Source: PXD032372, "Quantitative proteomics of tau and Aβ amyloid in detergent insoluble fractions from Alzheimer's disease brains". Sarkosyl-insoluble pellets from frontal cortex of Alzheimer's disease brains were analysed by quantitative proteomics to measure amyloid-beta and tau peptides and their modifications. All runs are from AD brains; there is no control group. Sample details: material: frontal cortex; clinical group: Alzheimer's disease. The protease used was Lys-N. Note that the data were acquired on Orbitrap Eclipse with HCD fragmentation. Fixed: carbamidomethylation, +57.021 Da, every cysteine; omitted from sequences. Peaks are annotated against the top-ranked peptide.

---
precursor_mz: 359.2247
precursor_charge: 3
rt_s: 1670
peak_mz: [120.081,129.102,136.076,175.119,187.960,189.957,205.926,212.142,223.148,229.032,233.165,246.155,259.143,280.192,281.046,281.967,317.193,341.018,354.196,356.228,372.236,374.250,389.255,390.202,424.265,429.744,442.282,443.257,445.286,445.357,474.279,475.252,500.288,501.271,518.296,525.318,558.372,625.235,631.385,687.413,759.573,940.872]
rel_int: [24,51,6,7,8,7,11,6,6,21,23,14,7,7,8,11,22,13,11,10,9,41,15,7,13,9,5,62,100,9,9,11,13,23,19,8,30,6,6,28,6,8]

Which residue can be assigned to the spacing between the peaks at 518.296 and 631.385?
A residue mass of 113.084, that of leucine or isoleucine (L/I), matches the observed gap of 113.089.

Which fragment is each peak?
[(120.081, "imm. F"), (129.102, "y1-H2O"), (223.148, "y4++"), (259.143, "b2-NH3"), (374.250, "y3"), (389.255, "b3"), (390.202, "internal FIE"), (445.286, "y4"), (500.288, "b4-H2O"), (501.271, "b4-NH3"), (518.296, "b4"), (558.372, "y5"), (631.385, "b5"), (687.413, "y6")]

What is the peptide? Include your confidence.
1. KFIEIAARK (99%)

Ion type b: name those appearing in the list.
b3, b4 and b5.

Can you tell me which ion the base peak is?
The signal at m/z 445.286 corresponds to y4, namely the last 4 residues (AARK), charge 1+.

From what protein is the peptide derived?
Heterogeneous nuclear ribonucleoprotein U (HNRNPU, Q00839), residues 565 to 573.

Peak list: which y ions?
y3, y4, y5 and y6.